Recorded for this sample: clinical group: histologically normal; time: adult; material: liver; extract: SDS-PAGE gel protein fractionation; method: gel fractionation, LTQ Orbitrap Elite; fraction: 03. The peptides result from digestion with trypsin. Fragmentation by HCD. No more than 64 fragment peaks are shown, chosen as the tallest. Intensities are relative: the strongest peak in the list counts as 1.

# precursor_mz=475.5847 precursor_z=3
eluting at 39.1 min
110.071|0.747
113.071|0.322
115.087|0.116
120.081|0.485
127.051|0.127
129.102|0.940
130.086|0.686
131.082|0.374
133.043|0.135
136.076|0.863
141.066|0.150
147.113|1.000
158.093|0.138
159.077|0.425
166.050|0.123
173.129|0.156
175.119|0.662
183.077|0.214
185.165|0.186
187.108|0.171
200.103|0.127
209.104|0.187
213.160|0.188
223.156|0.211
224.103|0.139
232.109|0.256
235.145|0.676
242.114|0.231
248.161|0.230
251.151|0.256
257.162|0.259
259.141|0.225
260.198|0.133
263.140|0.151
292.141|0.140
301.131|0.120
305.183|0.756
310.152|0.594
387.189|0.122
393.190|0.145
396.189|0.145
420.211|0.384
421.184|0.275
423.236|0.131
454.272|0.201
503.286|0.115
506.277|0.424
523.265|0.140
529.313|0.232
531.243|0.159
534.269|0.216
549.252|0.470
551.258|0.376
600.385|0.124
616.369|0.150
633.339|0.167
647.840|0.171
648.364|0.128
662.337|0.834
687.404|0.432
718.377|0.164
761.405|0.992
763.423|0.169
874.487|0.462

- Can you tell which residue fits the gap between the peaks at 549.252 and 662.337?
  The residue matching the gap of 113.085 is leucine or isoleucine (L/I), residue mass 113.084.

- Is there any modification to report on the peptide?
  Yes, the peptide has acetylation on the N-terminus.

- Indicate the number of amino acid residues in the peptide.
  Its length is 13 residues.

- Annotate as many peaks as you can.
  immonium H 110.071 | y1-H2O 129.102 | y1-NH3 130.086 | int. GT-CO 131.082 | int. GT-H2O 141.066 | y1 147.113 | int. GT 159.077 | int. IV-CO 185.165 | int. AH 209.104 | int. IV 213.160 | int. HI-CO 223.156 | b2-H2O 224.103 | b2 242.114 | y2 248.161 | int. HI 251.151 | int. TAH-H2O 292.141 | y3 305.183 | int. TAH 310.152 | b4-H2O 396.189 | y4 420.211 | int. TAHI 423.236 | y9²⁺ 506.277 | a5 523.265 | y5-H2O 531.243 | y5 549.252 | b5 551.258 | y12-NH3²⁺ 647.840 | y6 662.337 | y7 761.405 | y8 874.487

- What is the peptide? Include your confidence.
  [Acetyl]-AQTAHIVLEDGTK
Probability correct: 99%

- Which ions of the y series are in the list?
  y1, y2, y3, y4, y5, y6, y7, y8 and y9.

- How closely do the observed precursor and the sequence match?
  The m/z calculates to 475.5842, so the error is +1.1 ppm.

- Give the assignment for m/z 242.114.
  At m/z 242.114: b2, corresponding to the first 2 residues (AQ), charge 1+.